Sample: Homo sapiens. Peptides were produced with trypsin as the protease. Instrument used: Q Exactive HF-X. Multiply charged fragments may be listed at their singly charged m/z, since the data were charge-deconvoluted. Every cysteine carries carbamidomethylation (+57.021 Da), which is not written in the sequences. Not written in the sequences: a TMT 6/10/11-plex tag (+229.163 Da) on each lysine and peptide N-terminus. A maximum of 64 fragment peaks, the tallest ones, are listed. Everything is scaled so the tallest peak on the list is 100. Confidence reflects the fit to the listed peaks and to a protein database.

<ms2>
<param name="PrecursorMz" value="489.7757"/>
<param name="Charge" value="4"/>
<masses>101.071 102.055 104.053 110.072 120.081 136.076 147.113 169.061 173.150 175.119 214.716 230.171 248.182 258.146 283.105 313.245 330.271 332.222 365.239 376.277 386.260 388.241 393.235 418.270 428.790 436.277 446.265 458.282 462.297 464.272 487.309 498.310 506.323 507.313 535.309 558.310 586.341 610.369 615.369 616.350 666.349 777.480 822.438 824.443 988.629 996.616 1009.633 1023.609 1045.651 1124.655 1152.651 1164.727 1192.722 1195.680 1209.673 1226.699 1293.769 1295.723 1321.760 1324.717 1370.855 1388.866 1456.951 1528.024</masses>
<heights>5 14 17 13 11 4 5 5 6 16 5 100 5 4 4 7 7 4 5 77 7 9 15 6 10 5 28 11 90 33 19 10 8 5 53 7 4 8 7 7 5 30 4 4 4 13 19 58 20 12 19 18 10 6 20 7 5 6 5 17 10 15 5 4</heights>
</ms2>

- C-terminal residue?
  Lysine (K)

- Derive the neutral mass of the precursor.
  Take the m/z, subtract 1.00728, multiply what remains by 4, and you get 1955.074 Da.

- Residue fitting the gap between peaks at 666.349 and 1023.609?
  The gap comes to 357.260. The residue that fits is lysine (K) with a TMT 6/10/11-plex tag, residue mass 357.258.

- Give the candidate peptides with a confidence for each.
  YAAMKEGNQEK
Certainty: very strong

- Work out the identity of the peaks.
  101.071 immonium Q
102.055 immonium E
104.053 immonium M
136.076 immonium Y
230.171 tag ion
365.239 a1
376.277 y1
393.235 b1
436.277 a2
446.265 b2-H2O
464.272 b2
487.309 y2-H2O
507.313 a3
535.309 b3
615.369 y3-H2O
616.350 y3-NH3
666.349 b4
1023.609 b5
1124.655 a6
1152.651 b6
1209.673 b7

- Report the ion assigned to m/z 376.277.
  m/z 376.277 corresponds to y1, i.e. the last residue (K), charge 1+.

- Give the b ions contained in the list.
  b1, b2, b3, b4, b5, b6 and b7.